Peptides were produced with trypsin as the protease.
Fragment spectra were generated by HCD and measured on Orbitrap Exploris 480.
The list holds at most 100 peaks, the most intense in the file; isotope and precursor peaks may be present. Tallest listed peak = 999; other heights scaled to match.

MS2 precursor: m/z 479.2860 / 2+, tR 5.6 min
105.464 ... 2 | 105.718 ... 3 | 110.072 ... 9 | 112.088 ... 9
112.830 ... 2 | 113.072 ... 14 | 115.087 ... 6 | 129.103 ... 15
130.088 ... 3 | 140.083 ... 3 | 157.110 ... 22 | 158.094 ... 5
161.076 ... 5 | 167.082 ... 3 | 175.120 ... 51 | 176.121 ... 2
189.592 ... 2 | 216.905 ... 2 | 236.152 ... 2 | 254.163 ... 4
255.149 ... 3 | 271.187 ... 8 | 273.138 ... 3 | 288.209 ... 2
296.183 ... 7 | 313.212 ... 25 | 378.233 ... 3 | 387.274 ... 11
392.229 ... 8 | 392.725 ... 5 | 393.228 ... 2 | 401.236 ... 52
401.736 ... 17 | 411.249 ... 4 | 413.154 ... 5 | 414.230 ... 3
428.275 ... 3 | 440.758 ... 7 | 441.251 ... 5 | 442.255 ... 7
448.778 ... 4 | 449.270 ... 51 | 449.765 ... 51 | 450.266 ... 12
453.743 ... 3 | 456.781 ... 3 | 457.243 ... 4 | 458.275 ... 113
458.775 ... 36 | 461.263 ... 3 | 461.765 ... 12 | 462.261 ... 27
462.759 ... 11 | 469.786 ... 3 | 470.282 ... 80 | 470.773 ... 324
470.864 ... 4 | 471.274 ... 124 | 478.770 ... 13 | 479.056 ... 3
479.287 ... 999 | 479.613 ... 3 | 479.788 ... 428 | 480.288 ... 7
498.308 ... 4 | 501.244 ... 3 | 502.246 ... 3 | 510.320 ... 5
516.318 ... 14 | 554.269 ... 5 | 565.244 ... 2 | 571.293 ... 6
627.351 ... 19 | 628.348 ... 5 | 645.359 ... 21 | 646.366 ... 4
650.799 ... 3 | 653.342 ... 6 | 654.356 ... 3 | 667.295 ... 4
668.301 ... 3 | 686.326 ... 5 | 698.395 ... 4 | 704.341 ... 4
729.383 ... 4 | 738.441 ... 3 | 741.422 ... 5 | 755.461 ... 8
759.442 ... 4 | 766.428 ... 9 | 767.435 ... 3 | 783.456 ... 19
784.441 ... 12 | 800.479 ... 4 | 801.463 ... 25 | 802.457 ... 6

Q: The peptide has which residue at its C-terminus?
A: Arginine (R)

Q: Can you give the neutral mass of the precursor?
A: 956.557 Da = 2 × (m/z − 1.00728).

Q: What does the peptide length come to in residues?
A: Residue count: 7.

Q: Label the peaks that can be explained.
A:
  112.088 imm. R-NH3
  157.110 y1-H2O
  158.094 y1-NH3
  175.120 y1
  176.121 y1 M+1
  288.209 y2
  296.183 b2-NH3
  313.212 b2
  387.274 y3
  392.229 b6²⁺
  392.725 y6-NH3²⁺
  393.228 y6-NH3²⁺ M+1
  401.236 y6²⁺
  401.736 y6²⁺ M+1
  442.255 b3
  470.282 p-H2O²⁺
  470.773 p-NH3²⁺
  471.274 p-NH3²⁺ M+1
  479.287 p²⁺
  479.788 p²⁺ M+1
  480.288 p²⁺ M+2
  498.308 y4-H2O
  516.318 y4
  554.269 b4-NH3
  571.293 b4
  627.351 y5-H2O
  628.348 y5-H2O M+1
  645.359 y5
  646.366 y5 M+1
  653.342 b5-NH3
  755.461 a6
  766.428 b6-NH3
  767.435 b6-NH3 M+1
  783.456 b6
  784.441 y6-NH3
  801.463 y6

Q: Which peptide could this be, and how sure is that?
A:
#1 RREEVLR (0.99)